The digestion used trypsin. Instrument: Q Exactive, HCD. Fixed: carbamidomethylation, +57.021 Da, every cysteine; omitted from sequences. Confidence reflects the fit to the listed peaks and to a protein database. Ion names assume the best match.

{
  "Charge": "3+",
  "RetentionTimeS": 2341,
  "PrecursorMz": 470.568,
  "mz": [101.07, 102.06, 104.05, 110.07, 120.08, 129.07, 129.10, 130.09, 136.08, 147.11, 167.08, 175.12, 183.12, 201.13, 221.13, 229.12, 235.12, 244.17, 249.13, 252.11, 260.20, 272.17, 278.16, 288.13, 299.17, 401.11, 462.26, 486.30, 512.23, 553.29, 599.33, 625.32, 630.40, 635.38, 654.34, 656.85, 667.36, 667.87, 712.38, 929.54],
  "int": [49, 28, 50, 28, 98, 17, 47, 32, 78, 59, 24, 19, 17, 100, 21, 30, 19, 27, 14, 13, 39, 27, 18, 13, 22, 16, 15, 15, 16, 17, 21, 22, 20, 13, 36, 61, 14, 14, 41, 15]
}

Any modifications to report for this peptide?
No modifications to list.

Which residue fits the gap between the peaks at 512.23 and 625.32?
A residue mass of 113.08, that of leucine or isoleucine (L/I), matches the observed gap of 113.09.

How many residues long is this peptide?
The peptide is 11 residues long.

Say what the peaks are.
147.11  y1
278.16  y2
553.29  y4
654.34  y5
512.23  b4
625.32  b5
129.10  y1-H2O
130.09  y1-NH3
101.07  immonium Q
104.05  immonium M
110.07  immonium H
120.08  immonium F
136.08  immonium Y

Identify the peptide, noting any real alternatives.
1) YPHNLMTFQMK (prob. 99%)

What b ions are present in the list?
b4 and b5.

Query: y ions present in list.
y1, y2, y4 and y5.

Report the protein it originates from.
Translocating chain-associated membrane protein 1 (TRAM1, Q15629), residues 156 to 166.